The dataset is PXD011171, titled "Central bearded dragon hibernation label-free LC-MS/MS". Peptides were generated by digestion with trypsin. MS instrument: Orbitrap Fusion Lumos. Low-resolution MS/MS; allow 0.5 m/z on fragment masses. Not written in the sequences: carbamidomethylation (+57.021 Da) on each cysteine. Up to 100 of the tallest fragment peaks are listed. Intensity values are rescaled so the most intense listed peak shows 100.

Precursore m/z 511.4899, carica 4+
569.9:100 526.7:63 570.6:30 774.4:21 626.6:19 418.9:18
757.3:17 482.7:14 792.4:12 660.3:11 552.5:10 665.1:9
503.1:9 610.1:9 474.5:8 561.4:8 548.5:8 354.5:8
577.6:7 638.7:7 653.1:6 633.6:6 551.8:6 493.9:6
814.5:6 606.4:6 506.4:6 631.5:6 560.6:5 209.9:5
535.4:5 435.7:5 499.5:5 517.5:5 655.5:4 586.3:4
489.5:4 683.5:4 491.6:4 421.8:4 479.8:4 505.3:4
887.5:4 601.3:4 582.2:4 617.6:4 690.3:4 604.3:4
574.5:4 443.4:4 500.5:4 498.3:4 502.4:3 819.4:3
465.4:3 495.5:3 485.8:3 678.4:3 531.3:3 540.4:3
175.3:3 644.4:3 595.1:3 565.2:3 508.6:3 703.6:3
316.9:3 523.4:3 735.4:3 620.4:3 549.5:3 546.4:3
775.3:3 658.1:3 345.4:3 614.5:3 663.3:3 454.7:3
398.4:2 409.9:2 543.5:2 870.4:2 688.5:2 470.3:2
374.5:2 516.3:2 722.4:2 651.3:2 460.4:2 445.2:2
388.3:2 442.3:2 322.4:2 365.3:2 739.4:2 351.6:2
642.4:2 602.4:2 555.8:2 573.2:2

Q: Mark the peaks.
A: 620.4: y5, 418.9: y7(2+), 482.7: y8(2+), 526.7: y9(2+), 569.9: y10(2+), 626.6: y11(2+), 757.3: y13(2+), 792.4: b7, 774.4: b7-H2O, 503.1: a5

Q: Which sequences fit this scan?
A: ESAKDFNISSQESSDSRR - 99%

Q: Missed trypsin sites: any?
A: Yes: after K4 and R17 (2 in all).

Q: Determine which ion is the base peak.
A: The ion y10(2+) accounts for m/z 569.9: the last 10 residues (SSQESSDSRR), charge 2+.

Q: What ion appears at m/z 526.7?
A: m/z 526.7 represents y9(2+), namely the last 9 residues (SQESSDSRR), charge 2+.

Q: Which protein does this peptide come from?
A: Cytochrome b-c1 complex subunit Rieske, mitochondrial (UQCRFS1, A0A6J0V2W8), residues 86 to 103.